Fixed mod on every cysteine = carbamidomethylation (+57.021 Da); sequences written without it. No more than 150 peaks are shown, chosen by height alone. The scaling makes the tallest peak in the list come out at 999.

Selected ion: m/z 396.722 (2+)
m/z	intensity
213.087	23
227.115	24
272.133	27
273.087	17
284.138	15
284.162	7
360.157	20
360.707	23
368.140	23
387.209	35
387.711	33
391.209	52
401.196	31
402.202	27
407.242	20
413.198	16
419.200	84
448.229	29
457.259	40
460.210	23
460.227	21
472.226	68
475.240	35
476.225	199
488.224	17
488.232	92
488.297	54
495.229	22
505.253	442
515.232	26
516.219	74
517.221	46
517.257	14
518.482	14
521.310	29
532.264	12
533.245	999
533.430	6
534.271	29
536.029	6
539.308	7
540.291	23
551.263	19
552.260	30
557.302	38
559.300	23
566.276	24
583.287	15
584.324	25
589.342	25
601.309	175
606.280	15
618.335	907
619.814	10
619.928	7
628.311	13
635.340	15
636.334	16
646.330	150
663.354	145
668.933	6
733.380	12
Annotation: 521.310 y5; 636.334 y6 +D; 272.133 b2 +RD; 419.200 b3 +F; 476.225 b4 +G; 533.245 b5 +G; 646.330 b6 +I; 401.196 b3-H2O; 515.232 b5-H2O; 516.219 b5-NH3; 391.209 a3; 448.229 a4; 505.253 a5; 618.335 a6; 517.221 b5-NH3 M+1
Top candidate: RDFGGIK (very high)
Modifications: none
Matched intensity: 69%
Bond coverage: 6 of 6
Source protein: Large ribosomal subunit protein uL5 (rplE, A5FMY8)
Residues: 115-121
Specificity: one end was not made by the enzyme

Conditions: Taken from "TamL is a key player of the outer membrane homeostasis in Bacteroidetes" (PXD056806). Sampled organism(s): Flavobacterium johnsoniae. Sample details: medium: CYE medium. enzyme=trypsin. Source instrument: timsTOF Pro.